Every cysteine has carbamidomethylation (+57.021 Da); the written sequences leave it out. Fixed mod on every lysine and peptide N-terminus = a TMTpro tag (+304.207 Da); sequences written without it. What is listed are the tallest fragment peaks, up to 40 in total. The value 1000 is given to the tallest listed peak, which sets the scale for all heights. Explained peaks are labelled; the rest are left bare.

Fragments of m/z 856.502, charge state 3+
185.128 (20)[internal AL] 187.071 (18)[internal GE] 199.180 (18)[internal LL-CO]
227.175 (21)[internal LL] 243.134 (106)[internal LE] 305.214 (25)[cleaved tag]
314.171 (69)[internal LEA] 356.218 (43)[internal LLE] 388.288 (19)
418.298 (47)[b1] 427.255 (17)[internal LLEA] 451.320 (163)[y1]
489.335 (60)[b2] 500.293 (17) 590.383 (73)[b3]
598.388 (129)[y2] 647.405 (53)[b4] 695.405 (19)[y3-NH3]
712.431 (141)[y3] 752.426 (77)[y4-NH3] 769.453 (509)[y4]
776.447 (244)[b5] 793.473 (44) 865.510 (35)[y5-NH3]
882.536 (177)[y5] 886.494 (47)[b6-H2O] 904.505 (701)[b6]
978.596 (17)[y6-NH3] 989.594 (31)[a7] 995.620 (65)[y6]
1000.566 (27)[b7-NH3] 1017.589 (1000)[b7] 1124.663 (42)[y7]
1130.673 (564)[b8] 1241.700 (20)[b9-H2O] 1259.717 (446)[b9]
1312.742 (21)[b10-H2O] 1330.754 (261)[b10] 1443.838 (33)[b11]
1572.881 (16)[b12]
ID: IATGEQLLEALELLGNFK
P(correct): 99%
Modified residues: only the fixed ones
Formula: C105[13C]14H197N23[15N]4O34
Calculated monoisotopic mass: 2566.4867 Da
Cleavages seen: 17 of 17
Species: Rattus norvegicus
Observed mass: 2566.484 Da
Peptide ends: one end was not made by the enzyme
Residues the ladder does not order: none

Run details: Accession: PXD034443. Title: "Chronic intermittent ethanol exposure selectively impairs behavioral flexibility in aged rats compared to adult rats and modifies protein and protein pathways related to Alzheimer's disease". The sample analysed here came from Rattus norvegicus. Digestion enzyme: trypsin. Instrument: Q Exactive HF.